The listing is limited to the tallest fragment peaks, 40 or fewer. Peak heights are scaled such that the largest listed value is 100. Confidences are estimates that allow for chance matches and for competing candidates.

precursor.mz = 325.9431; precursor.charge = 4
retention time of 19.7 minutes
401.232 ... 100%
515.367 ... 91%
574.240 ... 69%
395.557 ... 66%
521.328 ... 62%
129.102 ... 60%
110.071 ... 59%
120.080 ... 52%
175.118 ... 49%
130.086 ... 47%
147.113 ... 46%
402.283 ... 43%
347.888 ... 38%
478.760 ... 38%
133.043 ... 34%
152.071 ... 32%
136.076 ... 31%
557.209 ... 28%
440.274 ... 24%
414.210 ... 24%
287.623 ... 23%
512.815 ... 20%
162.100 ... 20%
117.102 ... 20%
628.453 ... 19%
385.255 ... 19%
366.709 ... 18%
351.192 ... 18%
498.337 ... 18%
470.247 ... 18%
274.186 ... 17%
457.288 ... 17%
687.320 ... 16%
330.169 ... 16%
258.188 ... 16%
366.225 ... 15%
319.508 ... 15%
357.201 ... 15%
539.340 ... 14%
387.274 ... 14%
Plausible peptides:
1. VC[Carbamidomethyl]ARGEIIRVK (0.99)
Mods: carbamidomethylation on C2; Formula: C55H101N19O15S; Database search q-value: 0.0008; Order not shown by the fragments: A3-E6, R9-V10
Labelled peaks: [(147.113, "y1 +K"), (402.283, "y3 +RV"), (515.367, "y4 +I"), (258.188, "y4 2+"), (628.453, "y5 +I"), (521.328, "y9 2+"), (347.888, "y9 3+"), (401.232, "y10 3+ +C[Carbamidomethyl]"), (129.102, "y1-H2O"), (130.086, "y1-NH3"), (385.255, "y3-NH3"), (498.337, "y4-NH3"), (512.815, "y9-NH3 2+"), (414.210, "int ARGE"), (133.043, "imm C(cam)")]

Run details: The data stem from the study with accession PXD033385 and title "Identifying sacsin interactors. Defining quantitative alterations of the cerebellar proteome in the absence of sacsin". The study's record names Homo sapiens and Mus musculus. The sample: strain: C57BL/6; material: cerebellum; genotype: wild type; extract: whole tissue lysate (8 M urea); method: Orbitrap Exploris 480. Proteins were digested with trypsin. Method used for fragmentation: HCD.